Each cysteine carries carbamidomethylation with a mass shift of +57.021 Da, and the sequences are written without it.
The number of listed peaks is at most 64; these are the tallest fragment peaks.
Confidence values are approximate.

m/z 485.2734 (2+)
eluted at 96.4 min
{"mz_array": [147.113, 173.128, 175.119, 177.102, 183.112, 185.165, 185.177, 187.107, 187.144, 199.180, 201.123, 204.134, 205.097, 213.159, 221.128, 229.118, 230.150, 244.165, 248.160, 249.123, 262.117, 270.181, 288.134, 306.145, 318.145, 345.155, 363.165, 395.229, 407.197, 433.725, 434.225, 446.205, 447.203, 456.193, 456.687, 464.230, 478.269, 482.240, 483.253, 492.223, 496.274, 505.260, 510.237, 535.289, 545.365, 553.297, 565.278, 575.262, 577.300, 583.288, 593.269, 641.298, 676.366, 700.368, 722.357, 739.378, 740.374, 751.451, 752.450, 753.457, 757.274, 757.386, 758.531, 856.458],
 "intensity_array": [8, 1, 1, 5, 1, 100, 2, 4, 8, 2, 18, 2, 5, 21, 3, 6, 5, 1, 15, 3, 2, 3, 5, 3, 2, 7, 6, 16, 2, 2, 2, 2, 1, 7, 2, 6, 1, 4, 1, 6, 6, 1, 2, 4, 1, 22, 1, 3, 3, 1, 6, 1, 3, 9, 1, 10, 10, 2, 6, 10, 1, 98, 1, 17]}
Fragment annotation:
147.113 y1 +K
248.160 y2 +T
395.229 y3 +F
496.274 y4 +T
553.297 y5 +G
700.368 y6 +F
757.386 y7 +G
856.458 y8 +V
213.159 b2 +LV
270.181 b3 +G
230.150 y2-H2O
478.269 y4-H2O
535.289 y5-H2O
739.378 y7-H2O
185.165 a2
177.102 int GF-CO
205.097 int GF
221.128 int TF-CO
249.123 int TF
262.117 int GFG
288.134 int FGT-H2O
306.145 int FGT
363.165 int GFGT
Interpretation: LVGFGTFTK, confident
PTMs: none | Elemental formula: C47H72N10O12 | Monoisotopic mass: 968.5331 Da | Precursor error: -0.9 ppm | Bonds covered: 8 of 8

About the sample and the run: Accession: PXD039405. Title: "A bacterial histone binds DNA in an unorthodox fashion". Sample conditions: organism: Bdellovibrio bacteriovorus; material: cells; extract: whole cell extract; method: Q Exactive, HCD, 120 min gradient. Digested with trypsin. Precursors were fragmented using HCD.